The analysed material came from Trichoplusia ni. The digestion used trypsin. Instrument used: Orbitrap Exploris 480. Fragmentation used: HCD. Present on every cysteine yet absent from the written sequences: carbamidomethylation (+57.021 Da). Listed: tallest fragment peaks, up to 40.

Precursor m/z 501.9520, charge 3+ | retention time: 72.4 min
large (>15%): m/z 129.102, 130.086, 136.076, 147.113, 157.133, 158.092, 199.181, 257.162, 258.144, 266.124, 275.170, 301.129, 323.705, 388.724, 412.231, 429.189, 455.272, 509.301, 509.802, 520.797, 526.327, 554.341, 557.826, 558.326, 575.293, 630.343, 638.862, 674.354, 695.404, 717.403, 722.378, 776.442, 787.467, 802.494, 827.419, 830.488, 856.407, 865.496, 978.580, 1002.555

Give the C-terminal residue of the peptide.
K = lysine.

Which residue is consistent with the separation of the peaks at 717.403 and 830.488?
The gap is 113.085, which matches leucine or isoleucine (L/I), residue mass 113.084.

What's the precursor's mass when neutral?
M = (m/z − 1.00728) × 3 = 1502.834 Da.

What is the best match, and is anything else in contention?
[Carbamyl]-AIARVYIVYHQK
Estimated probability: 90%

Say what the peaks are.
[(136.076, "immonium Y"), (638.862, "y10++"), (147.113, "y1+"), (129.102, "y1-H2O+"), (717.403, "b6+"), (575.293, "y4+"), (130.086, "y1-NH3+"), (695.404, "y11++"), (412.231, "y3+"), (554.341, "b5+"), (258.144, "y2-NH3+"), (830.488, "b7+"), (630.343, "y10-NH3++"), (275.170, "y2+"), (266.124, "internal-HQ"), (257.162, "y2-H2O+"), (301.129, "internal-YH"), (802.494, "a7+"), (429.189, "internal-YHQ"), (455.272, "b4+")]

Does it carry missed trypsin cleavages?
1 skipped, after R4.

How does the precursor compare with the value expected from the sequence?
Against the calculated m/z of 501.9525, the error is -1.1 ppm.